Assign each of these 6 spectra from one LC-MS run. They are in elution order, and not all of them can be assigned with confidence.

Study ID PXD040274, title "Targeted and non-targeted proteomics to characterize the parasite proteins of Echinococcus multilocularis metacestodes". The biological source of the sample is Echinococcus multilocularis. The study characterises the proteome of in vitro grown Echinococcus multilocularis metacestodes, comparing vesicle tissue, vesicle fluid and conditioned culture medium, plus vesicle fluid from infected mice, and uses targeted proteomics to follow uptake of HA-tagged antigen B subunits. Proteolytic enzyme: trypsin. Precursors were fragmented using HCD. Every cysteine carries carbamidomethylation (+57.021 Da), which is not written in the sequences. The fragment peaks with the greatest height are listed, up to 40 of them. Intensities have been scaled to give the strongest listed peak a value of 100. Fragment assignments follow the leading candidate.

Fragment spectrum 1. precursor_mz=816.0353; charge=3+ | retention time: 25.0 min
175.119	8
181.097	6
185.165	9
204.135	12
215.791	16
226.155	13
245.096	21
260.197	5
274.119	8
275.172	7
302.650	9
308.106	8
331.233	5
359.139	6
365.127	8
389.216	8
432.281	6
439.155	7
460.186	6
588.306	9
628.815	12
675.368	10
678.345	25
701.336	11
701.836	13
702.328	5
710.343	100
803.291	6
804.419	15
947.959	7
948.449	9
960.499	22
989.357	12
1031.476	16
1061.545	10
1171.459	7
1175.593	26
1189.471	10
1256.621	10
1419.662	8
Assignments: y10+ 1031.476, y12++ 628.815, b8+ 989.357, y2+ 204.135, b10+ 1189.471, y12+ 1256.621, y6+ 588.306, b2+ 308.106, b3+ 365.127, y4+ 389.216, b10-H2O+ 1171.459, HDAD internal 439.155, y3+ 275.172, b6+ 803.291
Best match: FCGWHDADLSPKGEQEAQNAGK picked at isotope +1, 99%
Elemental formula: C104H153N31O36S
Intensity explained: 26%
Backbone bonds with an ion: 10 of 21
Stretches of unproven order: F1-C2, W4-D6, A7-D8, L9-S10, P11-K12, G13-E16, A17-Q18, G21-K22

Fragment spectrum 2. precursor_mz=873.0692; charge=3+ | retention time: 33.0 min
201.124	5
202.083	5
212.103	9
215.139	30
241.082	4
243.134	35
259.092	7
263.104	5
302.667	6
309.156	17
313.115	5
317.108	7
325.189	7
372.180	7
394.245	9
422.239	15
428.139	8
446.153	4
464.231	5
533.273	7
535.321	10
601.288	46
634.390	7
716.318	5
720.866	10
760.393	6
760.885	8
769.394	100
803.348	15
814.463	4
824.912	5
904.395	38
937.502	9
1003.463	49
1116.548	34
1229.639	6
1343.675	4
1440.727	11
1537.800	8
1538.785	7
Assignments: y14++ 769.394, y9+ 1003.463, y5+ 601.288, y8+ 904.395, b2+ 243.134, y10+ 1116.548, a2+ 215.139, PPN internal 309.156, y7+ 803.348, PPNI internal 422.239, y13+ 1440.727, y13++ 720.866, PPNII internal 535.321, PN internal 212.103, y14-NH3++ 760.885, PNI internal 325.189, EE internal 259.092, b3+ 372.180, SND internal 317.108, PPNIIV internal 634.390, y11+ 1229.639, y14-H2O++ 760.393, DF internal 263.104, y15-H2O++ 824.912, y4+ 464.231, SN internal 202.083, y6+ 716.318, VT internal 201.124, ESND internal 446.153, y12+ 1343.675, EE-H2O internal 241.082
Best match: IEESNDFDEPPNIIVTSDHGMTR picked at isotope +1, 98%
Elemental formula: C110H170N30O42S
Intensity explained: 89%
Backbone bonds with an ion: 13 of 22
Stretches of unproven order: I1-E2, S4-E9, G20-R23

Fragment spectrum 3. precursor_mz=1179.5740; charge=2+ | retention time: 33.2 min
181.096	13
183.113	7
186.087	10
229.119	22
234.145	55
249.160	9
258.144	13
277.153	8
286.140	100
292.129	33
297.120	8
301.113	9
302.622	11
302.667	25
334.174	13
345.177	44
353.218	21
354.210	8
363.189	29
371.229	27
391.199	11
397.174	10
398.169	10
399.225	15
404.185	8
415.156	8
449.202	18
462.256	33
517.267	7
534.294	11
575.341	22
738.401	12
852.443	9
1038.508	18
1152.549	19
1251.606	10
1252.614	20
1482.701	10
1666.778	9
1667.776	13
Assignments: b3+ 286.140, y2+ 234.145, y3-H2O+ 345.177, YQ internal 292.129, y4+ 462.256, y3+ 363.189, a4+ 371.229, b2+ 229.119, y5+ 575.341, y11+ M+1 1252.614, y10+ 1152.549, y9+ 1038.508, DGLY internal 449.202, b4+ 399.225, y15+ M+1 1667.776, a3+ 258.144, GLY internal 334.174, y6+ 738.401, NYL internal 391.199, QG internal 186.087, y11+ 1251.606, y7+ 852.443, y15+ 1666.778, LY-CO internal 249.160, NGE internal 301.113, NGEN internal 415.156, LY internal 277.153
Best match: LDGLYQGQTEVNGENYLVESK picked at isotope +2, 80%; or LDGLYQGQTEVN(deam)GENYLVESK picked at isotope +1, 15%

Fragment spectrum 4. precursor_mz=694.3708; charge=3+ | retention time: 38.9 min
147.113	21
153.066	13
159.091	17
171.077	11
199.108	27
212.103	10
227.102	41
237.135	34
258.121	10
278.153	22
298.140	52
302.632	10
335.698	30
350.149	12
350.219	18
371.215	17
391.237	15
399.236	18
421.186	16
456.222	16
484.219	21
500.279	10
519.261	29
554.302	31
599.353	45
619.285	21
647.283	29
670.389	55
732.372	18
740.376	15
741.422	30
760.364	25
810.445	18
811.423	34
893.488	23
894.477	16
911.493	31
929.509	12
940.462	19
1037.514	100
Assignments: y8+ 1037.514, b7+ 670.389, PEA internal 298.140, b6+ 599.353, PE internal 227.102, y6+ 811.423, b10-H2O+ 911.493, y4+ 554.302, b7++ 335.698, b8+ 741.422, y8++ 519.261, PEAWY internal 647.283, PE-CO internal 199.108, PEAWYL internal 760.364, y2+ 278.153, PEAW internal 484.219, y1+ 147.113, y7+ 940.462, y13-NH3++ 732.372, b4+ 399.236, b9-H2O+ 810.445, b8++ 371.215, imm(W) 159.091, AWY internal 421.186, y5+ 740.376, y3+ 391.237, b10+ 929.509, WY internal 350.149, b5+ 500.279
Best match: NKGVTVAASTIPEAWYLMK picked at isotope +2, 99%
Elemental formula: C95H151N23O27S
Intensity explained: 82%
Backbone bonds with an ion: 14 of 18
Stretches of unproven order: N1-V4, S9-T10

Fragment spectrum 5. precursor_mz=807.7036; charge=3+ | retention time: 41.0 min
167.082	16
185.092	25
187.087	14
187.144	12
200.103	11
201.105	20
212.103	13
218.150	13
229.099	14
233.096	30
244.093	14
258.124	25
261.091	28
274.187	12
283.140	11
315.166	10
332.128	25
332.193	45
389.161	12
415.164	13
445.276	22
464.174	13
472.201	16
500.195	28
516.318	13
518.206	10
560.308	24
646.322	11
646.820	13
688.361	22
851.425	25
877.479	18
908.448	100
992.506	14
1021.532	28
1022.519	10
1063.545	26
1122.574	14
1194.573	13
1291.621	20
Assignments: y8+ 908.448, y3+ 332.193, a2+ 233.096, b4-H2O+ 500.195, b2+ 261.091, y9+ 1021.532, y7+ 851.425, AW internal 258.124, b3+ 332.128, y5+ 560.308, y4+ 445.276, y6+ 688.361, y10+ 1122.574, QD internal 244.093, y2+ 218.150, GYQD internal 464.174, MAW internal 389.161, AQ internal 200.103, b4+ 518.206, y3-NH3+ 315.166
Best match: EMAWMADTYAQTLGYQDINAK picked at isotope +1, 99%
Elemental formula: C106H158N26O35S2
Intensity explained: 62%
Backbone bonds with an ion: 12 of 20
Stretches of unproven order: E1-M2, M5-Q11, A20-K21

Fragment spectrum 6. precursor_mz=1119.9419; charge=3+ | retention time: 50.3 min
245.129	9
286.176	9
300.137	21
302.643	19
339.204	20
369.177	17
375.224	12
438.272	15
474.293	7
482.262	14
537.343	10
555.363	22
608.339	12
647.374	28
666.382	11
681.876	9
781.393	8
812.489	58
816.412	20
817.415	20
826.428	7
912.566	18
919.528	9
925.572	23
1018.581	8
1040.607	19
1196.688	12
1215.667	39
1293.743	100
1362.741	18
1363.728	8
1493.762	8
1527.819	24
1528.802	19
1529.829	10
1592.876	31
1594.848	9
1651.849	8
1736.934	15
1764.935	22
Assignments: y12+ 1293.743, y7+ 812.489, b11+ 1215.667, y15+ 1592.876, y12++ 647.374, y28-NH3++ 1527.819, y8+ 925.572, b5+ 555.363, b16+ 1764.935, PAM internal 300.137, PLQ internal 339.204, y9+ 1040.607, b8+ 912.566, b12+ 1362.741, PGVD internal 369.177, PLQV internal 438.272, a16+ 1736.934, PGVDL internal 482.262, y3+ 375.224, b11++ 608.339, y11+ 1196.688, PLQVVE internal 666.382, PLQVV internal 537.343, b12++ 681.876, PF internal 245.129, b3+ 286.176, b15+ 1651.849, y4+ 474.293, b15++ 826.428
Best match: SVVLRPFITSDFMTGLPAMPGVDLPLQVVEK picked at isotope +1, 99%
Elemental formula: C154H250N36O43S2
Intensity explained: 81%
Backbone bonds with an ion: 14 of 30
Stretches of unproven order: S1-V3, L4-R5, P6-I8, T9-D11, M13-G15, P17-M19, G21-V22, P25-Q27, V29-K31